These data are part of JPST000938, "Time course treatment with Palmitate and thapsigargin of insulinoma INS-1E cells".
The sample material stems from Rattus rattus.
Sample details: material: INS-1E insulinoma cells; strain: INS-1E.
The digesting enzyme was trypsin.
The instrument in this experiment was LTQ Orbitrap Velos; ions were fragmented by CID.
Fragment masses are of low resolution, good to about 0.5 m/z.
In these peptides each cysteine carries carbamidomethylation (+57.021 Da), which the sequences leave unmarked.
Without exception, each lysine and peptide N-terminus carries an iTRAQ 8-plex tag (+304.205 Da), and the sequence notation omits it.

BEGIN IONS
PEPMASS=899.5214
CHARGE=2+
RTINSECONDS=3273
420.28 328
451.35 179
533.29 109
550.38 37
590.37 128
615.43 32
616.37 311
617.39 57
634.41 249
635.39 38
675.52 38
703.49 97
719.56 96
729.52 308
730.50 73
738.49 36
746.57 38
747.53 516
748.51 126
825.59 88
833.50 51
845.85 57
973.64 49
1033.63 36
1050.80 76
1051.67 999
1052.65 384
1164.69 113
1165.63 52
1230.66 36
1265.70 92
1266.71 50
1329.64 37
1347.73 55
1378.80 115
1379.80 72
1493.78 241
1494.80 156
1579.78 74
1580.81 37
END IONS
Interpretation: DLTIPESSTVK
How sure: confident, 99%
Chemical formula: C65[13C]14H136N18[15N]2O26 | Theoretical neutral mass: 1797.0345 Da | Precursor error: -3.5 ppm | Intensity explained: 80% | Order not fixed by the main ion series: P5-E6, S8-T9
Fragment annotation: 1051.67 is y7; 747.53 is b4; 1052.65 is y7 iso1; 420.28 is b1; 616.37 is b3-18; 729.52 is b4-18; 634.41 is b3; 451.35 is y1; 748.51 is b4 iso1; 1378.80 is y10; 1164.69 is y8; 533.29 is b2; 719.56 is a4; 1265.70 is y9; 825.59 is y5; 1379.80 is y10 iso1; 1347.73 is b10; 1165.63 is y8 iso1; 1266.71 is y9 iso1; 973.64 is b6; 635.39 is b3 iso1; 550.38 is y2; 1329.64 is b10-18; 1033.63 is y7-18; 1230.66 is b9-18; 738.49 is y4